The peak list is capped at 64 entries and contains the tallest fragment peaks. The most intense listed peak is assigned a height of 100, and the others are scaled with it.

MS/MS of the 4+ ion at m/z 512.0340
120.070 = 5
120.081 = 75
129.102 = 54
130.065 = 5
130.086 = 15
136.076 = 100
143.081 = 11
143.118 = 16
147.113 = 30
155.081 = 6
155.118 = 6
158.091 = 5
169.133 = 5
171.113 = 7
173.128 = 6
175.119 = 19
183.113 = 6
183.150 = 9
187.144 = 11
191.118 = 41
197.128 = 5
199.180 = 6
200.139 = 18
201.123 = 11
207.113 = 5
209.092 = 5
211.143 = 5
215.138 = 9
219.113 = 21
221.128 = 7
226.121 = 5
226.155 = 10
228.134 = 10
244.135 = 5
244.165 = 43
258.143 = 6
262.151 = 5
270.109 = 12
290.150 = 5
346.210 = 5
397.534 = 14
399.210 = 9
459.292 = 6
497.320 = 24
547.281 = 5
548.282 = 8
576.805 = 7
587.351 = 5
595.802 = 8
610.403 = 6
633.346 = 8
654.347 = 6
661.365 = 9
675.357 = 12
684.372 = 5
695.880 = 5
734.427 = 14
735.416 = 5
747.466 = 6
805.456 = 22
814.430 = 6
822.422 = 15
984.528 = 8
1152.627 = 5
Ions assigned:
- imm F, 120.081
- y1-H2O, 129.102
- y1-NH3, 130.086
- y1, 147.113
- b2-H2O, 209.092
- b4-H2O²⁺, 226.121
- y2-H2O, 226.155
- y2, 244.165
- y4, 497.320
- b5-H2O, 548.282
- y9²⁺, 576.805
- y5, 610.403
- y10²⁺, 633.346
- b6-H2O, 661.365
- y11-NH3²⁺, 675.357
- y6, 747.466
- b14-H2O²⁺, 814.430
- y9, 1152.627
ID: EPNKPLTIEEFHIPRPK
Conf.: 90%
Mods: none | Formula: C94H149N25O26 | Calculated monoisotopic mass: 2044.1106 Da | Backbone bonds with an ion: 7 of 16 | Precursor neutral mass: 2044.107 Da | Order not fixed by the main ion series: E1-T7, E9-F11, P14-R15

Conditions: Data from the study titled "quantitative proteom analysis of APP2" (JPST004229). The sample originates from Arabidopsis thaliana. Cleaved with trypsin. Spectra were acquired by HCD fragmentation; the instrument was Orbitrap Exploris 480.